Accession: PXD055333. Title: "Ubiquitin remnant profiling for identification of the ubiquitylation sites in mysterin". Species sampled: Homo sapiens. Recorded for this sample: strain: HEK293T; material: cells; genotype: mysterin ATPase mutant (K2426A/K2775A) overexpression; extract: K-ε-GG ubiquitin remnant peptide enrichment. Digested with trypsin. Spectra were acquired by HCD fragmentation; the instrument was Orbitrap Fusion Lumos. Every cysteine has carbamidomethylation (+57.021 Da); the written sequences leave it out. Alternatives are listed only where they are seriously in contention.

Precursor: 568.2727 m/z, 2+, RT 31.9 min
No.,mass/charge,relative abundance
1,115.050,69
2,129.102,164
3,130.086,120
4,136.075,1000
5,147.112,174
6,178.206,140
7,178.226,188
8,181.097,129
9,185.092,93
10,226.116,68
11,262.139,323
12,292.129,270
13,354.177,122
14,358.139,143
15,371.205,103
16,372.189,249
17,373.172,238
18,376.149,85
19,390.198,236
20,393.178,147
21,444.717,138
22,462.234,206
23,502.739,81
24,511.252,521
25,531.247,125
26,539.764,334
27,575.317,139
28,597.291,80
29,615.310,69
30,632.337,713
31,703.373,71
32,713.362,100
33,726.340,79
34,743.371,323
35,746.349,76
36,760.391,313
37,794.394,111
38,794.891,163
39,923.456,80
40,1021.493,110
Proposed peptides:
#1 (pyro)-QTYQK(gg)QDK | 99%
Modifications: cyclisation to pyroglutamate on the N-terminus and a diglycine remnant of ubiquitin on K5; Bonds covered: 6 of 7; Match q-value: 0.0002; Source protein: Ubiquitin carboxyl-terminal hydrolase 24 (USP24, Q9UPU5); Residues: 649-656; Observed mass: 1134.531 Da; Residues the ladder does not order: Q1-T2
Peak assignments:
147.112 y1
262.139 y2
390.198 y3
632.337 y4
760.391 y5
923.456 y6
462.234 y6²⁺
376.149 b3
746.349 b5
129.102 y1-H2O
130.086 y1-NH3
372.189 y3-H2O
373.172 y3-NH3
615.310 y4-NH3
743.371 y5-NH3
358.139 b3-H2O
185.092 a2
292.129 internal YQ
371.205 internal QK(gg)
393.178 internal TYQ
136.075 Y immonium